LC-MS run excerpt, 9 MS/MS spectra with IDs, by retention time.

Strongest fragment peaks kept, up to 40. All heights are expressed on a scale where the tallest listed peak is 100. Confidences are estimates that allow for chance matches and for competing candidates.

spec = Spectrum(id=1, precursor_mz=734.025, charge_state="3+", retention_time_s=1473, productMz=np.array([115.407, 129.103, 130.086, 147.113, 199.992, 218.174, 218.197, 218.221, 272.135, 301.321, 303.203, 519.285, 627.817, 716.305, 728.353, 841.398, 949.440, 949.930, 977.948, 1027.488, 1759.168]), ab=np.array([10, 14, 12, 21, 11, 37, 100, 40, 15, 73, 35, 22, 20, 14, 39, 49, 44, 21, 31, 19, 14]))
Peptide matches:
#1 RDALREQSNPSPSQDTDGVK: probable, 90%
Theoretical neutral mass: 2199.0516 Da
Organism: Mus musculus
Neutral mass: 2199.053 Da
Ions assigned: 129.10 y1-H2O | 130.09 y1-NH3 | 147.11 y1 | 272.14 b2 | 303.20 y3 | 519.29 y5 | 627.82 b11^2 | 728.35 parent-NH3^3 | 841.40 b15^2 | 949.44 b17^2 | 977.95 b18^2 | 1027.49 b19^2

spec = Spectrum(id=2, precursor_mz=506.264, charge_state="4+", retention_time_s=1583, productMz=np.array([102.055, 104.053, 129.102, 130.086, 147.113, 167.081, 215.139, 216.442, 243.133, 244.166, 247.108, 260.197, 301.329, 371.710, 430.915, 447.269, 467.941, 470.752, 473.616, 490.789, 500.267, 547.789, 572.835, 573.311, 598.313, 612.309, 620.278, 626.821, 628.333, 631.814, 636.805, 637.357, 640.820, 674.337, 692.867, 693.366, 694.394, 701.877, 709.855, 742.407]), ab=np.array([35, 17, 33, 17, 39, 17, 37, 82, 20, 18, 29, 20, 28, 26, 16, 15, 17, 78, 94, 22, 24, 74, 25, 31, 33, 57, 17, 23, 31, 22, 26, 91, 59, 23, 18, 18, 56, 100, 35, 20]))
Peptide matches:
#1 SRGPVGRTEPGEGPQQEIK: probable, 90%
Theoretical neutral mass: 2021.0290 Da
Organism: Mus musculus
Neutral mass: 2021.027 Da
Ions assigned: 102.06 immonium E | 129.10 y1-H2O | 130.09 y1-NH3 | 147.11 y1 | 260.20 y2 | 371.71 y6^2 | 470.75 b9^2 | 500.27 y4-NH3 | 547.79 b11^2 | 612.31 b12^2 | 628.33 y5-NH3 | 631.81 b13-H2O^2 | 640.82 b13^2 | 742.41 y6

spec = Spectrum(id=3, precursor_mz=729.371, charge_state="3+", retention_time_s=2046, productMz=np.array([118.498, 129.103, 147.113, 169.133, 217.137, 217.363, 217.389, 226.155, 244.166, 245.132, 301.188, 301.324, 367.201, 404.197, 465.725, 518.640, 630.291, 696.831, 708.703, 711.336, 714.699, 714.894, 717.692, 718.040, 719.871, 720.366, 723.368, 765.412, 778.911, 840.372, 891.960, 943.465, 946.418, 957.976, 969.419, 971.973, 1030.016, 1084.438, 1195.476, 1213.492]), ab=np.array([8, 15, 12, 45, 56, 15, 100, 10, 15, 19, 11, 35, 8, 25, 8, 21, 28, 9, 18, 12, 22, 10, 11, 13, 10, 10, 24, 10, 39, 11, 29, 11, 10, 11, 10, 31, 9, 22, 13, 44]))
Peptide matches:
#1 SRRPSVTQGTGLSTQPECGPK: probable, 90%
Theoretical neutral mass: 2185.0910 Da
Organism: Mus musculus
Neutral mass: 2185.091 Da
Ions assigned: 129.10 y1-H2O | 147.11 y1 | 226.16 y2-H2O | 244.17 y2 | 301.19 y3 | 404.20 y4 | 630.29 y6 | 723.37 parent-H2O^3 | 778.91 b15^2 | 891.96 b17^2 | 943.47 b18^2 | 971.97 b19^2

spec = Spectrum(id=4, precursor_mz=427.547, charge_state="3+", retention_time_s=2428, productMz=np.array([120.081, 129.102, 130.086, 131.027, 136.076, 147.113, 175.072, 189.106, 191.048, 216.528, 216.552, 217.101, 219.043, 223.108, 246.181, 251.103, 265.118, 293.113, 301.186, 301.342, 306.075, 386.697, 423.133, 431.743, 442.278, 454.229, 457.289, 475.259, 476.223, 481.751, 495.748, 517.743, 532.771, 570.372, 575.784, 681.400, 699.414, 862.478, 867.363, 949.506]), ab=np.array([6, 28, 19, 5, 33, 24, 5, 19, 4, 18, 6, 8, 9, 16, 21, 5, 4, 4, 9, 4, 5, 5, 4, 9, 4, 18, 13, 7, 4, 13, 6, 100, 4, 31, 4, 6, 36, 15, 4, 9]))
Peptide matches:
#1 LCDSYEIRPGK: confident, 99%
Theoretical neutral mass: 1279.6231 Da
Organism: Mus musculus
Neutral mass: 1279.619 Da
Ions assigned: 129.10 y1-H2O | 130.09 y1-NH3 | 136.08 immonium Y | 147.11 y1 | 189.11 a2 | 191.05 internal CD-CO | 217.10 b2 | 219.04 internal CD | 223.11 internal SY-CO | 251.10 internal SY | 265.12 internal YE-CO | 293.11 internal YE | 301.19 y3 | 306.08 internal CDS | 431.74 y7^2 | 457.29 y4 | 475.26 y8^2 | 532.77 y9^2 | 570.37 y5 | 681.40 y6-H2O | 699.41 y6 | 862.48 y7 | 949.51 y8

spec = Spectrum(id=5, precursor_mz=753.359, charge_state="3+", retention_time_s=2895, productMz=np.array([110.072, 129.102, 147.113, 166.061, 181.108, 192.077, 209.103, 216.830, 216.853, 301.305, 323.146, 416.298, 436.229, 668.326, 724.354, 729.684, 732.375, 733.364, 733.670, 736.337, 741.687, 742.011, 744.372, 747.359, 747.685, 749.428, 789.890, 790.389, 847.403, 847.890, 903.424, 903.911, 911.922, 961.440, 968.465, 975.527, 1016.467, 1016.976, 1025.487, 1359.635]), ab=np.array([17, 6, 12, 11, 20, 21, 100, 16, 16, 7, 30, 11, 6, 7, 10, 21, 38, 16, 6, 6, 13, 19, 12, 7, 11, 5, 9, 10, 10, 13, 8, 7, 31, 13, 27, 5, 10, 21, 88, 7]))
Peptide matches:
#1 AHNIEDDSRMNPEFADRLK: confident, 99%
Theoretical neutral mass: 2257.0546 Da
Organism: Mus musculus
Neutral mass: 2257.055 Da
Ions assigned: 110.07 immonium H | 129.10 y1-H2O | 147.11 y1 | 181.11 a2 | 209.10 b2 | 323.15 b3 | 416.30 y3 | 436.23 b4 | 729.68 y18^3 | 732.38 y12^2 | 747.36 parent-H2O^3 | 747.69 parent-NH3^3 | 749.43 y6 | 789.89 y13^2 | 790.39 y13^2 iso1 | 847.40 y14^2 | 911.92 y15^2 | 968.47 y16^2 | 975.53 y8 | 1016.98 y17-NH3^2 | 1025.49 y17^2

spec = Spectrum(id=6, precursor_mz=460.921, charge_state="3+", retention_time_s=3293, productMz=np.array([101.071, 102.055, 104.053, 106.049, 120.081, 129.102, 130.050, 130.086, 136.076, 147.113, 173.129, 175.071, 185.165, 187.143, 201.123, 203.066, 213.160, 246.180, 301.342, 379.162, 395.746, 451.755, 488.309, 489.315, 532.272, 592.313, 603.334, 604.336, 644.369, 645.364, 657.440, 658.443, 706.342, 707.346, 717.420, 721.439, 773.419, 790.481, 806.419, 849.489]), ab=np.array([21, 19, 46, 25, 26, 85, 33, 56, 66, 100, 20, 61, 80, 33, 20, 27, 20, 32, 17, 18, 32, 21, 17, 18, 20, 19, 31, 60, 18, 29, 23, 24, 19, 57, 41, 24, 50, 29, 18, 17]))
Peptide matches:
#1 TSETIQFLTRGK: probable, 85%
#2 something unlisted: unlikely, 15%
Theoretical neutral mass: 1379.7409 Da
Organism: Mus musculus
Neutral mass: 1379.741 Da
Ions assigned: 101.07 immonium Q | 102.06 immonium E | 120.08 immonium F | 129.10 y1-H2O | 130.09 y1-NH3 | 147.11 y1 | 721.44 y6 | 849.49 y7

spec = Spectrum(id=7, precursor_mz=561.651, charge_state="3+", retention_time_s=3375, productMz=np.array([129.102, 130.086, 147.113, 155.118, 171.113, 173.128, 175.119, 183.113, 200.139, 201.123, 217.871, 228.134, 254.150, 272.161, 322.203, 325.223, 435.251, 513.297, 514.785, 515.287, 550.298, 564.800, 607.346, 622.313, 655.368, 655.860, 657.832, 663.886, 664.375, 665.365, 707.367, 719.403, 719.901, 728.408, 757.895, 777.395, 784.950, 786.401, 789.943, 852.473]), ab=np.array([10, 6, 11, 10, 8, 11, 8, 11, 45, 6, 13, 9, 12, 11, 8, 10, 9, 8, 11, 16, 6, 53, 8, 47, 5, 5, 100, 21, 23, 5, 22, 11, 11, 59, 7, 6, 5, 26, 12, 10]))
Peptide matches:
#1 NIELAVMRRDQPLK: probable, 90%
Theoretical neutral mass: 1681.9298 Da
Organism: Mus musculus
Neutral mass: 1681.931 Da
Ions assigned: 129.10 y1-H2O | 130.09 y1-NH3 | 147.11 y1 | 200.14 a2 | 228.13 b2 | 607.35 y10^2 | 655.37 y11-NH3^2 | 663.89 y11^2 | 719.40 y12-H2O^2 | 719.90 y12-NH3^2 | 728.41 y12^2 | 784.95 y13^2

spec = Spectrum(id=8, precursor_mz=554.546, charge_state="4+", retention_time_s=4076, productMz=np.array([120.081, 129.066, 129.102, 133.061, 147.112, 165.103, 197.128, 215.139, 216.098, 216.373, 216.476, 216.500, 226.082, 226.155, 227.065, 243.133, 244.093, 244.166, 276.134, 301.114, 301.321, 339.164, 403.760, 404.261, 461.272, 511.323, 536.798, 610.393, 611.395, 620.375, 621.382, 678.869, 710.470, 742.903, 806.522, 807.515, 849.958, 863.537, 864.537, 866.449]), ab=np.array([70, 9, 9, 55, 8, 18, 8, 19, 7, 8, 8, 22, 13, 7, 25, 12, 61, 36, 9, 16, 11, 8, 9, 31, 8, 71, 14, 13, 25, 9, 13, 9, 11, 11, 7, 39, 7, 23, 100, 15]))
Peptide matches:
#1 FQELNVQAPRSFTHVSINK: probable, 90%
Theoretical neutral mass: 2214.1546 Da
Organism: Mus musculus
Neutral mass: 2214.155 Da
Ions assigned: 120.08 immonium F | 129.10 y1-H2O | 147.11 y1 | 276.13 b2 | 461.27 y4 | 678.87 y12^2 | 742.90 y13^2
Looks chimeric with: DQGPVVPGLPK, 2+, precursor 553.81. Ions: 244.09 b2 | 244.17 y2 | 301.11 b3 | 511.32 y5 | 610.39 y6 | 863.54 y9

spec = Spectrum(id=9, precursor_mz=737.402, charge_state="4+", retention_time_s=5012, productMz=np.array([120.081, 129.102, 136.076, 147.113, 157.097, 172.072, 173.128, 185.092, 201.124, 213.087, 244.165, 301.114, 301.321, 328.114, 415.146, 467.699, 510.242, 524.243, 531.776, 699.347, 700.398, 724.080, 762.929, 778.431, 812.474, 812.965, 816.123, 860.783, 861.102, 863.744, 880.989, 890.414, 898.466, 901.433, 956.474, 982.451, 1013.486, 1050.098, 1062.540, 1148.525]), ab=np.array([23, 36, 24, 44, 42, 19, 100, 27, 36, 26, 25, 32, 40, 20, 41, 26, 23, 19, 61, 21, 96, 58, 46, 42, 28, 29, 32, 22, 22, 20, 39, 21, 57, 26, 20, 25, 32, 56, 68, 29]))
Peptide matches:
#1 SINGELYAPLQHVSAVLPGGAADRAGVRK: probable, 90%
Theoretical neutral mass: 2945.5835 Da
Organism: Mus musculus
Neutral mass: 2945.579 Da
Ions assigned: 129.10 y1-H2O | 136.08 immonium Y | 147.11 y1 | 157.10 internal GV | 172.07 internal NG | 173.13 a2 | 201.12 b2 | 301.11 internal NGE | 700.40 y21^3 | 724.08 y22^3 | 762.93 y16^2 | 778.43 y23^3 | 812.47 y17^2 | 816.12 y24^3 | 880.99 y18^2 | 1050.10 y21^2

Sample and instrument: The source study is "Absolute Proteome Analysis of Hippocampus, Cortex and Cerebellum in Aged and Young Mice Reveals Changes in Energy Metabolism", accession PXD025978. Source organism: Mus musculus. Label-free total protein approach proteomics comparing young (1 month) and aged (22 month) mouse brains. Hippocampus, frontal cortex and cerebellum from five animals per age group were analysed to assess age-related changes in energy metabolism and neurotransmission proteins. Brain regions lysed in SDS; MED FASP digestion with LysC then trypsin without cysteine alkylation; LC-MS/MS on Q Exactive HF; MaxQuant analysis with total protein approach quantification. Proteins were cut into peptides with trypsin. For these measurements the instrument was Q Exactive HF and fragmentation was done by HCD.